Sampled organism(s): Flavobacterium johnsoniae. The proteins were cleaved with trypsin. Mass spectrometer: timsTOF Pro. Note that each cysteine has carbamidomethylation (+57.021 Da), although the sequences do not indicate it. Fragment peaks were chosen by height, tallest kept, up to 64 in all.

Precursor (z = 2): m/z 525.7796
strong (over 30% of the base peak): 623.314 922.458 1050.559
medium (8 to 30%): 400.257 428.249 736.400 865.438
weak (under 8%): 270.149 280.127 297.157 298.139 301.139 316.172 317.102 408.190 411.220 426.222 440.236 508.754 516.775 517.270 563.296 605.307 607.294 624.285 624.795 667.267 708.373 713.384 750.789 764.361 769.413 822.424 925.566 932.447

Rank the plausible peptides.
1. KGEIPTSYR [almost certain, 99%]

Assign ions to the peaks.
297.157,b3-H2O
298.139,b3-NH3
400.257,a4
408.190,y3-NH3
411.220,b4-NH3
428.249,b4
516.775,precursor-H2O 2+
517.270,precursor-NH3 2+
605.307,y5-H2O
623.314,y5
713.384,b7
736.400,y6
865.438,y7
922.458,y8
1050.559,precursor

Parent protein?
Uncharacterized membrane protein YccC (SAMN05444388_105274, A0A1M5P8F5), residues 568 to 576.

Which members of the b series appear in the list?
b4 and b7.

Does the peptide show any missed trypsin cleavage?
Yes, 1; the enzyme did not cut after K1.